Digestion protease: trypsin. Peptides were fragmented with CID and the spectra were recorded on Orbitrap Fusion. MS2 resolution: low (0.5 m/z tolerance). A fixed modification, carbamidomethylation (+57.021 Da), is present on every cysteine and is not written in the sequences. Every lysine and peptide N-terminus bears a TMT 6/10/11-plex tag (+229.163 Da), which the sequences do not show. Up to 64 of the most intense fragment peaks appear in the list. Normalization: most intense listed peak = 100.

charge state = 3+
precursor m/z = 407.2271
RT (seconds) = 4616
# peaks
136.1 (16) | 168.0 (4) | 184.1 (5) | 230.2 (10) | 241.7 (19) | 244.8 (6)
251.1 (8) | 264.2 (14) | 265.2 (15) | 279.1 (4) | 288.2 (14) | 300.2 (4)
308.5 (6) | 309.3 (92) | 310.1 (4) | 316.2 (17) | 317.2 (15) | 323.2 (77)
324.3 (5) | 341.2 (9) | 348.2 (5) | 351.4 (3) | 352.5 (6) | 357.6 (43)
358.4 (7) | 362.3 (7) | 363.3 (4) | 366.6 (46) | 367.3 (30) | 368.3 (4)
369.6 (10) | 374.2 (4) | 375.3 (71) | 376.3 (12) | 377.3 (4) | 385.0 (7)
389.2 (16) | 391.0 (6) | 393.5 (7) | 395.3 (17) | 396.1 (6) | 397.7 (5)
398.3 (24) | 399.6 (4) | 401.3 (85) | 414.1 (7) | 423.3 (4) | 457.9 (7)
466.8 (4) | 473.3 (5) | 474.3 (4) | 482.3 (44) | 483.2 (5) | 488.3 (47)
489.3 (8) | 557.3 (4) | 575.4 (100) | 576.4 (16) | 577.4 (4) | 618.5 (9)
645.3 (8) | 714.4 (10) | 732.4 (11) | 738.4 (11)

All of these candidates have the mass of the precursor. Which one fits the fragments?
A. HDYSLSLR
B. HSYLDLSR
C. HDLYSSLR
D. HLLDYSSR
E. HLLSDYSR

Choice A, HDYSLSLR.

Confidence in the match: secure, 99%
Explained peaks: {"136.1": "immonium Y", "241.7": "b2++", "244.8": "y4++", "288.2": "y2 or y5++", "323.2": "b3++", "366.6": "b4++", "367.3": "b1", "368.3": "b1 iso1", "369.6": "y6++", "375.3": "y3", "376.3": "y3 iso1", "401.3": "precursor-H2O+++", "423.3": "b5++", "466.8": "b6++", "482.3": "b2", "483.2": "b2 iso1", "488.3": "y4", "489.3": "y4 iso1", "575.4": "y5", "576.4": "y5 iso1", "645.3": "b3", "714.4": "b4-H2O", "732.4": "b4", "738.4": "y6"}